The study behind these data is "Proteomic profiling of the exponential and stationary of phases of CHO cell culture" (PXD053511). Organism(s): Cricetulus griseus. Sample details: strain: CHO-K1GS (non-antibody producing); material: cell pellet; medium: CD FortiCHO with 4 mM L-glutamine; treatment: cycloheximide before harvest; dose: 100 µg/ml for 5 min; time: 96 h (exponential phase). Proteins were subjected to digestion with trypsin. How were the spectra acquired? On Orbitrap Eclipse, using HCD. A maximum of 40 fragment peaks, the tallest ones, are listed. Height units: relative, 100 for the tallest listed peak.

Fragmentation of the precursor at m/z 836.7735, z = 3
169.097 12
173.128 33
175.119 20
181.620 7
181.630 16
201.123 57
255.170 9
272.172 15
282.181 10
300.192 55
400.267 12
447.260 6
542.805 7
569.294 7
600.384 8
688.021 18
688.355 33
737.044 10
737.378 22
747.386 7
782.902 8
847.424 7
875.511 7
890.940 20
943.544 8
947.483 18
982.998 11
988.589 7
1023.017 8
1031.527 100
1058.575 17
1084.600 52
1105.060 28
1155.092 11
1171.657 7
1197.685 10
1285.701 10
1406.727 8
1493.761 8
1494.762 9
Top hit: SLVFPALSEASSTDDLFQTVKPR
Certainty: secure
Modifications: none
Theoretical neutral mass: 2507.2908 Da
Intensity explained: 71%
Bond coverage: 16 of 22
Protein match: WASH complex subunit 2 (Washc2, Q91Y25)
Location: 1145-1167
Protein's organism: Cricetulus griseus
Measured neutral mass: 2507.299 Da
Fragment ions:
169.097	int PA
173.128	a2+
175.119	y1+
201.123	b2+
272.172	y2+
282.181	b3-H2O+
300.192	b3+
400.267	y3+
447.260	b4+
569.294	int PALSEA
600.384	y5+
737.044	y20+++
737.378	y20+++ 13C
747.386	y13++
782.902	y14++
847.424	y15++
875.511	y7+
890.940	y16++
947.483	y17++
982.998	y18++
988.589	y8+
1023.017	y19-NH3++
1031.527	y19++
1105.060	y20++
1406.727	y12+
1493.761	y13+
1494.762	y13+ 13C